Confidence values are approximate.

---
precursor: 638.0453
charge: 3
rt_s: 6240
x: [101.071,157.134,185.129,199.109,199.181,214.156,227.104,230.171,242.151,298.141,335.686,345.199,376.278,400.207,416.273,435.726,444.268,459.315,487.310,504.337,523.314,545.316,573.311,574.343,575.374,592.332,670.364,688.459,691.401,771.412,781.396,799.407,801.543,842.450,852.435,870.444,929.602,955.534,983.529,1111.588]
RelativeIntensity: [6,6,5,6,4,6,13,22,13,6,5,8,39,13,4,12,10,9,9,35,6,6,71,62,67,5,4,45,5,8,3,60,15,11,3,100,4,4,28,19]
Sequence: (tmt)-DVEPEALQIIAQK(tmt)
Confidence in the match: almost certain, 99%
Explained intensity: 85%; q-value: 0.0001; Source protein: DNA-directed DNA polymerase (Dhaf_0050, B8FY14); Protein positions: 197-209; Taxon: Desulfitobacterium hafniense; Order not shown by the fragments: none
Labelled peaks: 101.071 (imm. Q) | 157.134 (AL-CO internal) | 185.129 (AL internal) | 199.109 (EP-CO internal) | 214.156 (LQ-CO internal) | 227.104 (EP internal) | 230.171 (cleaved tag) | 242.151 (LQ internal) | 298.141 (PEA internal) | 345.199 (b1) | 376.278 (y1) | 416.273 (a2) | 444.268 (b2) | 487.310 (y2-NH3) | 504.337 (y2) | 523.314 (y12³⁺) | 545.316 (a3) | 573.311 (b3) | 575.374 (y3) | 670.364 (b4) | 688.459 (y4) | 771.412 (a5) | 781.396 (b5-H2O) | 799.407 (b5) | 801.543 (y5) | 842.450 (a6) | 852.435 (b6-H2O) | 870.444 (b6) | 929.602 (y6) | 955.534 (a7) | 983.529 (b7) | 1111.588 (b8)

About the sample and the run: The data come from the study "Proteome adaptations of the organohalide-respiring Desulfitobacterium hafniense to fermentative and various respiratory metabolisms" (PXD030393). Sample: Desulfitobacterium hafniense DCB-2. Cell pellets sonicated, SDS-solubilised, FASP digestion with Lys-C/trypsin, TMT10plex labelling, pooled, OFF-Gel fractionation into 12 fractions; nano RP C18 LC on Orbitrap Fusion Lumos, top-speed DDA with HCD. Conditions of this sample: strain: DCB-2; material: cells; extract: OFF-Gel peptide fraction; fraction: 01. Digestion was done with trypsin. Tandem mass spectra were obtained on Orbitrap Fusion Lumos by means of HCD fragmentation.